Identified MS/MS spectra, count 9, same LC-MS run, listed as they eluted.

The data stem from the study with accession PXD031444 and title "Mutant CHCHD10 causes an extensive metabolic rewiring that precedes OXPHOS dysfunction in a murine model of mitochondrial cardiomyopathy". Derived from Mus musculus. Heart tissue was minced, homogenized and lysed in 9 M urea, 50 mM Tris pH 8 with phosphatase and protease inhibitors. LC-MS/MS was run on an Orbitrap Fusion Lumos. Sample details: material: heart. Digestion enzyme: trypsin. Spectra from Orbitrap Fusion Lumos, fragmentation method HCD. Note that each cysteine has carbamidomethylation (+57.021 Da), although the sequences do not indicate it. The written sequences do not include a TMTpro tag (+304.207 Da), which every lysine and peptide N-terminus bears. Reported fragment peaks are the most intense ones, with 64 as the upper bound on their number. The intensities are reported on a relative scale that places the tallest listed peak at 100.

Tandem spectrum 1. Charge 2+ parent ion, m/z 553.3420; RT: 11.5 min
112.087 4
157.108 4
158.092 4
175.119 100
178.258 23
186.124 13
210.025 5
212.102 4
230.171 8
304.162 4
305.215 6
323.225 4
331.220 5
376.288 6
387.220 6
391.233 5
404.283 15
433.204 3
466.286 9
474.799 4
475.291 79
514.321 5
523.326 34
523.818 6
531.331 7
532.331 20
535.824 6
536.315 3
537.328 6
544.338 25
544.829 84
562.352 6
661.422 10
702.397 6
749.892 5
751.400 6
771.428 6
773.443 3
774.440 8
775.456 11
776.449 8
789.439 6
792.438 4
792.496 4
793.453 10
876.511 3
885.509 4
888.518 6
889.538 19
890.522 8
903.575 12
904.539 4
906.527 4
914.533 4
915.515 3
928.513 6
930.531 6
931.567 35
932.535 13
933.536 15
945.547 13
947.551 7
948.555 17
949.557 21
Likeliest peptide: VTGVNRR
Conf.: secure
Not ruled out: none close
Modified residues: only the fixed ones | Molecular formula: C40[13C]7H85N15[15N]2O13 | Backbone bonds with an ion: 5 of 6
Annotated peaks: 175.119 -> y1+ | 331.220 -> y2+ | 702.397 -> y6+ | 404.283 -> b1+ | 562.352 -> b3+ | 661.422 -> b4+ | 931.567 -> b6+ | 466.286 -> b6++ | 157.108 -> y1-H2O+ | 158.092 -> y1-NH3+ | 914.533 -> b6-NH3+ | 376.288 -> a1+ | 903.575 -> a6+ | 544.829 -> precursor-NH3++ | 112.087 -> immonium R-NH3 | 305.215 -> cleaved tag

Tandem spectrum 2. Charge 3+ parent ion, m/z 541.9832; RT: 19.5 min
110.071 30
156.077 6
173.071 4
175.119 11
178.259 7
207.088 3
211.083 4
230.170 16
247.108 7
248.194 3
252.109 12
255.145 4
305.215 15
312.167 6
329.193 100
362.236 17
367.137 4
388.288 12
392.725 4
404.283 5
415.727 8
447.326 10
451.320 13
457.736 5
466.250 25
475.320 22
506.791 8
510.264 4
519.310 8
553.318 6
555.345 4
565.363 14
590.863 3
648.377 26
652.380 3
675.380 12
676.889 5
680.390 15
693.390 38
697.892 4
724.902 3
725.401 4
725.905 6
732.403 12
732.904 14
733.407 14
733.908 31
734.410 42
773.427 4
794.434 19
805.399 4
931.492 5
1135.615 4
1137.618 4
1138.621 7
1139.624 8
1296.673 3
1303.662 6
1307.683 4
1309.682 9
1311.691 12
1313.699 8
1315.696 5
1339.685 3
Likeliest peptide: VDKSAADGPR
Conf.: secure
Not ruled out: none close
Modified residues: only the fixed ones | Molecular formula: C57[13C]14H120N16[15N]4O22 | Backbone bonds with an ion: 7 of 9
Annotated peaks: 175.119 -> y1+ | 329.193 -> y3+ | 553.318 -> y8++ | 404.283 -> b1+ | 519.310 -> b2+ | 555.345 -> b5++ | 590.863 -> b6++ | 648.377 -> b7++ | 676.889 -> b8++ | 255.145 -> y2-NH3+ | 312.167 -> y3-NH3+ | 305.215 -> cleaved tag

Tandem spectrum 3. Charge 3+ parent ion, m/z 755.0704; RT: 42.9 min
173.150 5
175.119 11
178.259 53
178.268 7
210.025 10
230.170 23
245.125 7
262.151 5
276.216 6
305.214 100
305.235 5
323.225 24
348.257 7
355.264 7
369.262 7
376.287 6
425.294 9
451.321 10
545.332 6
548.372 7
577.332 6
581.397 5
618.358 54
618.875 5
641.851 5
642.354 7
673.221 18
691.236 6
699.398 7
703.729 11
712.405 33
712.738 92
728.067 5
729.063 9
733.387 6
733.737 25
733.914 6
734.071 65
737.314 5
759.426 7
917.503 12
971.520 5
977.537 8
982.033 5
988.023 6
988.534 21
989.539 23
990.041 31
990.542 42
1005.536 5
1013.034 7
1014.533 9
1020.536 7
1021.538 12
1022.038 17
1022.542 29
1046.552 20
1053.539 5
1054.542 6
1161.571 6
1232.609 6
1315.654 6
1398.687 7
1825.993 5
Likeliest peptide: KM(ox)M(ox)ADEALDSGLVSR
Conf.: probable
Not ruled out: none close
Modified residues: oxidation on M2 and oxidation on M3 | Molecular formula: C82[13C]14H165N21[15N]4O32S2 | Backbone bonds with an ion: 9 of 14
Annotated peaks: 175.119 -> y1+ | 262.151 -> y2+ | 618.358 -> y6+ | 733.387 -> y7+ | 917.503 -> y9+ | 1046.552 -> y10+ | 1161.571 -> y11+ | 1232.609 -> y12+ | 369.262 -> b1++ | 245.125 -> y2-NH3+ | 1315.654 -> y13-CH4SO+ | 733.737 -> precursor-CH4SO+++ | 305.214 -> cleaved tag | 734.071 -> precursor-CH4SO+++ iso1

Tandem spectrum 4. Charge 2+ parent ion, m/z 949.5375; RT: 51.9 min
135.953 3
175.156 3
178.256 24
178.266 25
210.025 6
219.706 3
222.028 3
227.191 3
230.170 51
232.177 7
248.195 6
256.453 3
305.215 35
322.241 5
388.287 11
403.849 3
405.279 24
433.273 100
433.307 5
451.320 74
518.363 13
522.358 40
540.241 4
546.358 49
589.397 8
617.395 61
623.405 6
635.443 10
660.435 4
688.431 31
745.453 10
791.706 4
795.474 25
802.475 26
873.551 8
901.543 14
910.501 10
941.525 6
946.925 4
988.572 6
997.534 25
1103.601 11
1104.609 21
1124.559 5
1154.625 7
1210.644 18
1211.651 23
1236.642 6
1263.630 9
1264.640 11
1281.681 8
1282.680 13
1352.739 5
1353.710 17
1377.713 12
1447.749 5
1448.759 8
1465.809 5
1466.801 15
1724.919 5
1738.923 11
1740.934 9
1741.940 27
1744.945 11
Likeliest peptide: QLAAGGVSDCLAK
Conf.: secure
Not ruled out: none close
Modified residues: only the fixed ones | Molecular formula: C69[13C]14H142N18[15N]4O25S | Backbone bonds with an ion: 12 of 12
Annotated peaks: 451.320 -> y1+ | 522.358 -> y2+ | 635.443 -> y3+ | 795.474 -> y4+ | 910.501 -> y5+ | 997.534 -> y6+ | 1210.644 -> y9+ | 1281.681 -> y10+ | 1465.809 -> y12+ | 433.273 -> b1+ | 546.358 -> b2+ | 617.395 -> b3+ | 688.431 -> b4+ | 745.453 -> b5+ | 802.475 -> b6+ | 901.543 -> b7+ | 988.572 -> b8+ | 1103.601 -> b9+ | 1263.630 -> b10+ | 1447.749 -> b12+ | 433.307 -> y1-H2O+ | 405.279 -> a1+ | 518.363 -> a2+ | 589.397 -> a3+ | 660.435 -> a4+ | 873.551 -> a7+ | 305.215 -> cleaved tag | 1211.651 -> y9+ iso1 | 1264.640 -> b10+ iso1 | 1448.759 -> b12+ iso1

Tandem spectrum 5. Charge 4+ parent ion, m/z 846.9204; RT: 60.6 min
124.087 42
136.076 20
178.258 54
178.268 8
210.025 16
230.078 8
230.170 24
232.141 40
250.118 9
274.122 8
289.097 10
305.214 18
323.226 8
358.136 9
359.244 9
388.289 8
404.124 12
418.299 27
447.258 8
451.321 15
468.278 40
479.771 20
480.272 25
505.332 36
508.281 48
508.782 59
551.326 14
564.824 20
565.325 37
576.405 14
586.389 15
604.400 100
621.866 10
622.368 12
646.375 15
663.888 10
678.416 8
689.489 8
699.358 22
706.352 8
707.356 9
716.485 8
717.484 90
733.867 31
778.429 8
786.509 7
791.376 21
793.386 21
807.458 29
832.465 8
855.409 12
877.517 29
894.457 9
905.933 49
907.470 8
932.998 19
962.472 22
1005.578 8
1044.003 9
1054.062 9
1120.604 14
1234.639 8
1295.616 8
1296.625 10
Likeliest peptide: LSVLCQDNYLTQDSEEM(ox)VCKDGR
Conf.: probable
Not ruled out: none close
Modified residues: oxidation on M17 | Molecular formula: C128[13C]14H232N34[15N]4O50S3 | Backbone bonds with an ion: 9 of 22
Annotated peaks: 232.141 -> y2+ | 418.299 -> b1+ | 505.332 -> b2+ | 604.400 -> b3+ | 717.484 -> b4+ | 877.517 -> b5+ | 1005.578 -> b6+ | 1120.604 -> b7+ | 1234.639 -> b8+ | 586.389 -> b3-H2O+ | 576.405 -> a3+ | 689.489 -> a4+ | 358.136 -> internal QDN | 404.124 -> internal CQD | 136.076 -> immonium Y | 305.214 -> cleaved tag

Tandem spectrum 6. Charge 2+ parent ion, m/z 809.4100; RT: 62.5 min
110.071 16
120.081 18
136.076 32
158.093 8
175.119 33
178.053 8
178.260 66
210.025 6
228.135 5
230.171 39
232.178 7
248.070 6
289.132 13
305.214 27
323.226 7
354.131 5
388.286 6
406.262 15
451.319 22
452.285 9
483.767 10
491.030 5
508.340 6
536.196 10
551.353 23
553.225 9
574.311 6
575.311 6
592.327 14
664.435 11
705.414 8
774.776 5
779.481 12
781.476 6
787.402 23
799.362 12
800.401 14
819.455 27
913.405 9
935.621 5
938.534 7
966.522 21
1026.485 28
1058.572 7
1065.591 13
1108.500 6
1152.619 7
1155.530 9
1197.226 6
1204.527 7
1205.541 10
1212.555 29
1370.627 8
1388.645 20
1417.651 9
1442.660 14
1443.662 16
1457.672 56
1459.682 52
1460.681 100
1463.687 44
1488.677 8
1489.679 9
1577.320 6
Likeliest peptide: TGELNFVSCMR
Conf.: secure
Not ruled out: none close
Modified residues: only the fixed ones | Molecular formula: C62[13C]7H113N17[15N]2O21S2 | Backbone bonds with an ion: 9 of 10
Annotated peaks: 175.119 -> y1+ | 553.225 -> y4+ | 799.362 -> y6+ | 913.405 -> y7+ | 1026.485 -> y8+ | 1155.530 -> y9+ | 1212.555 -> y10+ | 406.262 -> b1+ | 592.327 -> b3+ | 705.414 -> b4+ | 819.455 -> b5+ | 966.522 -> b6+ | 1065.591 -> b7+ | 1152.619 -> b8+ | 158.093 -> y1-NH3+ | 289.132 -> y2-NH3+ | 536.196 -> y4-NH3+ | 574.311 -> b3-H2O+ | 938.534 -> a6+ | 800.401 -> precursor-H2O++ | 120.081 -> immonium F | 305.214 -> cleaved tag

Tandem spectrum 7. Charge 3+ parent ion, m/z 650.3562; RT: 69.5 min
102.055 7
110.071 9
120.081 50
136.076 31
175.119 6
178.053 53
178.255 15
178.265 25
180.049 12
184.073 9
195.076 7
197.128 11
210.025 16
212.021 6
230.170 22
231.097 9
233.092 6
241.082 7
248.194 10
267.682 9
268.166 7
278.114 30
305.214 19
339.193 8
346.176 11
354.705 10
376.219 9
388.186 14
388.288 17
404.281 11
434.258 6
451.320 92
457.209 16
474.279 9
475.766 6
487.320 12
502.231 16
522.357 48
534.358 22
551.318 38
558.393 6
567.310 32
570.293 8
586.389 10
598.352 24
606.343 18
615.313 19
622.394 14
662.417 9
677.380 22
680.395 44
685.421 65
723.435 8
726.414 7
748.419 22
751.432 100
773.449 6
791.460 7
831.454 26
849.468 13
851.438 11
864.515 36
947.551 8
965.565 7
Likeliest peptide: FDLALTEEQM(ox)K
Conf.: secure
Not ruled out: none close
Modified residues: oxidation on M10 | Molecular formula: C74[13C]14H143N15[15N]4O27S | Backbone bonds with an ion: 8 of 10
Annotated peaks: 451.320 -> y1+ | 598.352 -> y2+ | 726.414 -> y3+ | 567.310 -> b2+ | 680.395 -> b3+ | 751.432 -> b4+ | 864.515 -> b5+ | 965.565 -> b6+ | 534.358 -> y2-CH4SO+ | 662.417 -> y3-CH4SO+ | 791.460 -> y4-CH4SO+ | 947.551 -> b6-H2O+ | 723.435 -> a4+ | 102.055 -> immonium E | 120.081 -> immonium F | 305.214 -> cleaved tag

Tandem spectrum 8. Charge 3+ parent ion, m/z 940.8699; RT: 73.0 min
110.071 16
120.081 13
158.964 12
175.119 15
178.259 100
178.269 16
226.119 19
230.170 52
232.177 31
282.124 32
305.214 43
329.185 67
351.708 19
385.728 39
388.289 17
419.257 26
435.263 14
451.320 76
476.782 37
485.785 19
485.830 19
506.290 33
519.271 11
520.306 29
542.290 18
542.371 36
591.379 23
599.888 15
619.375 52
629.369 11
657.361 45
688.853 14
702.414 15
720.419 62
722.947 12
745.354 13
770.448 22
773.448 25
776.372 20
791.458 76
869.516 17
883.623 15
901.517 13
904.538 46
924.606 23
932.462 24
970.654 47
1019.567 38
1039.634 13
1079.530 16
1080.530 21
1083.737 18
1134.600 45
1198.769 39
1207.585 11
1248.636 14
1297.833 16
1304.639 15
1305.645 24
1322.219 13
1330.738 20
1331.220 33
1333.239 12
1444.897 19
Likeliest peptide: NSLTALDDNQFVDISKK
Conf.: secure
Not ruled out: none close
Modified residues: only the fixed ones | Molecular formula: C106[13C]21H209N25[15N]6O39 | Backbone bonds with an ion: 16 of 16
Annotated peaks: 451.320 -> y1+ | 883.623 -> y2+ | 970.654 -> y3+ | 485.830 -> y3++ | 1083.737 -> y4+ | 542.371 -> y4++ | 1198.769 -> y5+ | 599.888 -> y5++ | 1297.833 -> y6+ | 1444.897 -> y7+ | 722.947 -> y7++ | 901.517 -> y10++ | 419.257 -> b1+ | 506.290 -> b2+ | 619.375 -> b3+ | 720.419 -> b4+ | 791.458 -> b5+ | 904.538 -> b6+ | 1019.567 -> b7+ | 1134.600 -> b8+ | 1248.636 -> b9+ | 702.414 -> b4-H2O+ | 773.448 -> b5-H2O+ | 591.379 -> a3+ | 120.081 -> immonium F | 305.214 -> cleaved tag

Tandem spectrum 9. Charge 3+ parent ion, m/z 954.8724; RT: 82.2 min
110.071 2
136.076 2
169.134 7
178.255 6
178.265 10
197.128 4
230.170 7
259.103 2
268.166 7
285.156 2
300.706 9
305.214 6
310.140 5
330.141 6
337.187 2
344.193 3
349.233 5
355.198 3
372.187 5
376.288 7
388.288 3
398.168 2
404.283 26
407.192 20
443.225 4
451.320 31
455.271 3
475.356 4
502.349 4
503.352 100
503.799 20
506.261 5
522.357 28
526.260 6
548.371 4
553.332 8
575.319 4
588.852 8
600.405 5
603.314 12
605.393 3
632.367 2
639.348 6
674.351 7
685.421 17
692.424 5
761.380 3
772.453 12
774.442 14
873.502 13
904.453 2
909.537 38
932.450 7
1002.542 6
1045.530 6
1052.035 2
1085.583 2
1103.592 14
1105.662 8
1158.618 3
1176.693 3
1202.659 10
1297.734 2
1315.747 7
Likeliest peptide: VVPPPDPVASGNIIVTETSYAK
Conf.: secure
Not ruled out: none close
Modified residues: only the fixed ones | Molecular formula: C118[13C]14H214N26[15N]4O39 | Backbone bonds with an ion: 15 of 21
Annotated peaks: 451.320 -> y1+ | 522.357 -> y2+ | 685.421 -> y3+ | 772.453 -> y4+ | 873.502 -> y5+ | 1002.542 -> y6+ | 1103.592 -> y7+ | 1202.659 -> y8+ | 1315.747 -> y9+ | 404.283 -> b1+ | 503.352 -> b2+ | 600.405 -> b3+ | 909.537 -> b6+ | 1105.662 -> b8+ | 1176.693 -> b9+ | 1085.583 -> y7-H2O+ | 1297.734 -> y9-H2O+ | 376.288 -> a1+ | 475.356 -> a2+ | 169.134 -> internal VP-CO | 197.128 -> internal VP | 259.103 -> internal SGN | 268.166 -> internal PVA | 285.156 -> internal GNI | 310.140 -> internal PPD | 330.141 -> internal ASGN | 355.198 -> internal PVAS | 372.187 -> internal SGNI | 407.192 -> internal PPPD | 506.261 -> internal PPDPV | 526.260 -> internal PVASGN | 603.314 -> internal PPPDPV | 136.076 -> immonium Y | 305.214 -> cleaved tag